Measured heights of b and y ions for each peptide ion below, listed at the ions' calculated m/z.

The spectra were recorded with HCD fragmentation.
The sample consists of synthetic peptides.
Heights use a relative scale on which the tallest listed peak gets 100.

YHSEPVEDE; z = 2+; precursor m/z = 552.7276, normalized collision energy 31
148.0604(82) = y1
263.0874(100) = y2
301.1295(64) = b2
307.6321(16) = b5²⁺
357.1663(4) = b6²⁺
388.1616(20) = b3
392.1300(7) = y3
471.1960(5) = y8²⁺
517.2042(65) = b4
588.2512(9) = y5
614.2569(21) = b5
713.3253(54) = b6
842.3679(30) = b7
957.3948(18) = b8

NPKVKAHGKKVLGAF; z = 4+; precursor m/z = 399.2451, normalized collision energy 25
166.0863(50) = y1
237.1234(4) = y2
388.2323(5) = b7²⁺
418.9276(1) = y12³⁺
434.2786(4) = b12³⁺
453.2857(7) = b13³⁺
461.6259(3) = y13³⁺
476.9648(100) = b14³⁺
493.9768(69) = y14³⁺
514.3060(1) = y10²⁺
578.3535(1) = y11²⁺
594.3722(2) = b11²⁺
627.8877(6) = y12²⁺
650.9142(3) = b12²⁺
691.9352(2) = y13²⁺

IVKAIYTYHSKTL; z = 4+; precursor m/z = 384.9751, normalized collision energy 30
132.1019(61) = y1
213.1598(19) = b2
233.1496(63) = y2
293.1714(49) = y5²⁺
341.2547(6) = b3
361.2445(31) = y3
374.7030(26) = y6²⁺
412.2918(28) = b4
425.2269(46) = y7²⁺
442.2468(53) = y11³⁺
448.2766(62) = y4
469.2661(5) = b12³⁺
475.2697(32) = y12³⁺
506.7585(100) = y8²⁺
525.3759(6) = b5
563.3006(34) = y9²⁺
585.3355(81) = y5
588.8242(10) = b10²⁺
598.8192(68) = y10²⁺
662.8666(41) = y11²⁺
748.3988(44) = y6
849.4465(50) = y7
1012.5098(77) = y8
1125.5939(6) = y9
1196.6310(6) = y10

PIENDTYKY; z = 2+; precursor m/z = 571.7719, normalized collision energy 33
182.0812(100) = y1
211.1441(23) = b2
310.1761(70) = y2
340.1867(6) = b3
402.1821(5) = y6²⁺
473.2395(14) = y3
569.2566(14) = b5
574.2871(18) = y4
670.3043(14) = b6
689.3141(9) = y5
803.3570(39) = y6
932.3996(68) = y7
961.4625(6) = b8

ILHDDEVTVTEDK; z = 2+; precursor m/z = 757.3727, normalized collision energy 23
147.1128(2) = y1
227.1754(2) = b2
262.1397(6) = y2
364.2343(11) = b3
391.1823(1) = y3
479.2613(3) = b4
492.2300(7) = y4
591.2985(2) = y5
594.2882(2) = b5
644.2886(100) = y11²⁺
692.3461(5) = y6
700.8306(18) = y12²⁺
723.3308(3) = b6
791.4146(2) = y7
822.3992(4) = b7
920.4571(3) = y8
923.4469(2) = b8
1022.5153(2) = b9
1035.4840(5) = y9
1150.5110(15) = y10
1252.6056(2) = b11
1287.5699(6) = y11
1367.6326(2) = b12